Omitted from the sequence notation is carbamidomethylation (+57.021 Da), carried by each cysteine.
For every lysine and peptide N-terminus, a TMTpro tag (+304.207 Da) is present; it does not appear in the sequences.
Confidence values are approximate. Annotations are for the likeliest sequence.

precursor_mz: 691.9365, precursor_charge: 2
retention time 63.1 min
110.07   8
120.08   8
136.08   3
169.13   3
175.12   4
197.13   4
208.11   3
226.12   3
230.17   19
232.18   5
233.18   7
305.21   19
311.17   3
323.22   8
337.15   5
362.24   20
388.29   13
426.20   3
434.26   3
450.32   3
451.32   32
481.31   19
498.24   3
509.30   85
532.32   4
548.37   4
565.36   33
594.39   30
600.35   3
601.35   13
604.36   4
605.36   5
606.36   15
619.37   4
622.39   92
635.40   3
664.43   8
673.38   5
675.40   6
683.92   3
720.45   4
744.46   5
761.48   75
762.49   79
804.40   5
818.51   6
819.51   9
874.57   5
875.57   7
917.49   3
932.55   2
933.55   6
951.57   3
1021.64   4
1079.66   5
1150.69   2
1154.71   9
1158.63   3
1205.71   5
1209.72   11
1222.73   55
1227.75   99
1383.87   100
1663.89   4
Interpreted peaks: 451.32: y1 +K; 565.36: y2 +N; 664.43: y3 +V; 761.48: y4 +P; 874.57: y5 +I; 1021.64: y6 +F; 362.24: b1 +G; 509.30: b2 +F; 622.39: b3 +I; 818.51: b5 +PV; 932.55: b6 +N; 744.46: y4-17; 481.31: a2; 594.39: a3; 169.13: internal PV-28; 197.13: internal PV; 311.17: internal PVN; 120.08: Imm-F; 305.21: intact tag
Best candidate: GFIPVNK (very high, 99%)
Modifications: only the fixed ones | Molecular formula: C53[13C]14H109N11[15N]4O15 | Precursor mass error: +0.4 ppm | Explained intensity: 44% | Bond coverage: 6 of 6 | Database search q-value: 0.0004 | Protein match: Apoptosis-inducing factor 3 (Aifm3, D3ZF03) | Taxon: Rattus norvegicus | Order not shown by the fragments: none

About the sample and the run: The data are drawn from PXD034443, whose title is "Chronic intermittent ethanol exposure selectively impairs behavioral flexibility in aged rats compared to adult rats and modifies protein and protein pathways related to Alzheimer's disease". Sample source (organism): Rattus norvegicus. Conditions of this sample: material: hippocampus; time: young adult (8 weeks old at start); tmt mix: ethanol gavage and water gavage rats; fraction: 18. Proteins were subjected to digestion with trypsin. The instrument used was Q Exactive HF.